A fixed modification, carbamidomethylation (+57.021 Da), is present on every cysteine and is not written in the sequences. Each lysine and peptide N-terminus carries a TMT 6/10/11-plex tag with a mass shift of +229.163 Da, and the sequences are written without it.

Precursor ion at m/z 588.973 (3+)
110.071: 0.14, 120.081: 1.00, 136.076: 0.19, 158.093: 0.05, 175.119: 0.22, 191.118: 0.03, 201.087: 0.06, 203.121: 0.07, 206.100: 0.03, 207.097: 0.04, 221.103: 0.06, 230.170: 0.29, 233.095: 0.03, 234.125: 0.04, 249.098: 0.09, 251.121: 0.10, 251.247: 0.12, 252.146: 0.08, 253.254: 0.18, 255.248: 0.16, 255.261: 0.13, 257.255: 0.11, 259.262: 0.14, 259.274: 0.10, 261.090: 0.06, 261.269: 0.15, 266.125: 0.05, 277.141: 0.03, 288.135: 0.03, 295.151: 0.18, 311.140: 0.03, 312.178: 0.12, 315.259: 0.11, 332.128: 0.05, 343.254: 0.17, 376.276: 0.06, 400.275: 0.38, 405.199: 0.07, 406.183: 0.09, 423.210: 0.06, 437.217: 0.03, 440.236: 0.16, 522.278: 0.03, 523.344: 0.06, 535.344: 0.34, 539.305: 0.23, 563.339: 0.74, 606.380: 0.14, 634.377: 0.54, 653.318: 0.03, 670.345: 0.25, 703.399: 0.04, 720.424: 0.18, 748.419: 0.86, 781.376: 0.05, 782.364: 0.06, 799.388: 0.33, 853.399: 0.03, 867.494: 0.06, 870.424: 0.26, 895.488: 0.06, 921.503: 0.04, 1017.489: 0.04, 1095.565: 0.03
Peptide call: LGYANFAEMVQHR, secure
Calculated mass: 1763.8980 Da
Intensity explained: 78%
Cleavages seen: 12 of 12
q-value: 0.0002
Protein match: Peptidase M3A/M3B catalytic domain-containing protein (MGAL_10B067215, A0A8B6FN77)
Taxon: Mytilus galloprovincialis
Observed mass: 1763.897 Da
Labelled peaks: 175.119 y1, 312.178 y2, 440.236 y3, 539.305 y4, 670.345 y5, 799.388 y6, 870.424 y7, 1017.489 y8, 343.254 b1, 400.275 b2, 563.339 b3, 634.377 b4, 748.419 b5, 895.488 b6, 1095.565 b8, 158.093 y1-NH3, 295.151 y2-NH3, 423.210 y3-NH3, 522.278 y4-NH3, 653.318 y5-NH3, 781.376 y6-H2O, 782.364 y6-NH3, 853.399 y7-NH3, 315.259 a1, 535.344 a3, 606.380 a4, 720.424 a5, 867.494 a6, 201.087 internal AE, 233.095 internal EM-CO, 261.090 internal EM, 266.125 internal QH, 332.128 internal AEM, 110.071 imm(H), 120.081 imm(F), 136.076 imm(Y), 230.170 intact tag

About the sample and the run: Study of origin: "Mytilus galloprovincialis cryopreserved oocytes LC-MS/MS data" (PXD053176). The biological material was derived from Mytilus galloprovincialis. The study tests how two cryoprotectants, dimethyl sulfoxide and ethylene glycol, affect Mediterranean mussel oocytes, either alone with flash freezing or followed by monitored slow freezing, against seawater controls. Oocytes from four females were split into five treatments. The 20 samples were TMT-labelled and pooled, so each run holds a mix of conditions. Proteolysis: trypsin. Instrument of acquisition: LTQ Orbitrap Elite.